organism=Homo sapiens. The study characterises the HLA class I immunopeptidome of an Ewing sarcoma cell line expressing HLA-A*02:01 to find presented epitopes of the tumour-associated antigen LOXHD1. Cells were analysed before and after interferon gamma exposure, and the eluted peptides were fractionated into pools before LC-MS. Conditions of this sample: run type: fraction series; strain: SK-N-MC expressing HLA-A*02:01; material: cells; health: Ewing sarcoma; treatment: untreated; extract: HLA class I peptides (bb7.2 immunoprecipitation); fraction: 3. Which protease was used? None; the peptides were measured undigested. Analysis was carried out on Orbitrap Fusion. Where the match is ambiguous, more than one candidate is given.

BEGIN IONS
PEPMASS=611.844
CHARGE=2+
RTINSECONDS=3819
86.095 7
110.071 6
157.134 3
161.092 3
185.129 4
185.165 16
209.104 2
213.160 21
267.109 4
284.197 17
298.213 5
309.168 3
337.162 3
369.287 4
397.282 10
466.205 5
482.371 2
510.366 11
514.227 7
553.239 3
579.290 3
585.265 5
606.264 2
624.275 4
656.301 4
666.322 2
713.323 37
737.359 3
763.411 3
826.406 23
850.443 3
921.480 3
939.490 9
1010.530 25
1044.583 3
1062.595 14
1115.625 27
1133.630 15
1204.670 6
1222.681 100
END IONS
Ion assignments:
parent 1222.681
y8 713.323
b12-H2O 1115.625
y11 1010.530
y9 826.406
b2 213.160
b3 284.197
a2 185.165
b12 1133.630
b11 1062.595
b5 510.366
b4 397.282
y10 939.490
y5 514.227
imm(L/I) 86.095
imm(H) 110.071
y6 585.265
internal LAL 298.213
internal HE 267.109
y7 656.301
a4 369.287
internal LA 185.129
b11-H2O 1044.583
internal GAAH 337.162
y10-H2O 921.480
y2 161.092
internal LA-CO 157.134
a5 482.371
internal AH 209.104
Putative peptide: VLALLGAAHESAA
Chance of being right: 0.99
Modified residues: none | Bond coverage: 9 of 12 | Protein's organism: Homo sapiens | Neutral mass: 1221.673 Da | Stretches of unproven order: V1-L2, H9-S11